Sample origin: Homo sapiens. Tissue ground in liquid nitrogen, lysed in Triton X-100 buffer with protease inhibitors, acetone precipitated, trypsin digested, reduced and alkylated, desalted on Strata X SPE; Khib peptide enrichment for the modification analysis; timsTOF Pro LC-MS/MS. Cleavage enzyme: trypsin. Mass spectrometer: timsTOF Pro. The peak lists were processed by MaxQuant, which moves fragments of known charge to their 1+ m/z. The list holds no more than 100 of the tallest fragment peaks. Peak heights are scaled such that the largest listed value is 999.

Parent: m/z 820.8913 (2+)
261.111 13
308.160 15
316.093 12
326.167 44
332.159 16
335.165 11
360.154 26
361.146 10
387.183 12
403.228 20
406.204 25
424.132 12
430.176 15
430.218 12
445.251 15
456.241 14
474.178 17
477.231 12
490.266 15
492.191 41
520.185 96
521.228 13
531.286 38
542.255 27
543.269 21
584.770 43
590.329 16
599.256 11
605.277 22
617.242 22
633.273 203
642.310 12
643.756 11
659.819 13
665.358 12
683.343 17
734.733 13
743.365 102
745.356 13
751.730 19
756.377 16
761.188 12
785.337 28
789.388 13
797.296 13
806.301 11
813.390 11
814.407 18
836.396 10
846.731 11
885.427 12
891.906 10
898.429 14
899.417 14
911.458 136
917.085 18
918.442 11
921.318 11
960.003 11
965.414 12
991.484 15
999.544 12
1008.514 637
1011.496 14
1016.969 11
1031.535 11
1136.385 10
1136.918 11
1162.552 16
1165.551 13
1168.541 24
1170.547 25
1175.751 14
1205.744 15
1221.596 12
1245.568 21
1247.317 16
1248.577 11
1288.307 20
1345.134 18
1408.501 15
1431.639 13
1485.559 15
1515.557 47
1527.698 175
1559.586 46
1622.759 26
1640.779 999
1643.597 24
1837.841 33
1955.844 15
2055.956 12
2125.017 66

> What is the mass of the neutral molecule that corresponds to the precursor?
1639.768 Da, obtained as 2 × (m/z − 1.00728).

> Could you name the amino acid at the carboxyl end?
Residue: arginine (R).

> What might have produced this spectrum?
1. IPDFC[Carbamidomethyl]PPAPDQIDR: 99%

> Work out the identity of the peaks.
b3-18 at 308.16; b3 at 326.17; internal-PDF at 360.15; y3 at 403.23; y8(2+) at 456.24; internal-PDFC[Carbamidomethyl] at 520.19; y4 at 531.29; y10(2+) at 584.77; a5 at 605.28; internal-PDFC[Carbamidomethyl]P at 617.24; b5 at 633.27; y6 at 743.37; y7 at 814.41; b8 at 898.43; y8 at 911.46; y9-17 at 991.48; y9 at 1008.51; y10 at 1168.54; y13 at 1527.70; prec at 1640.78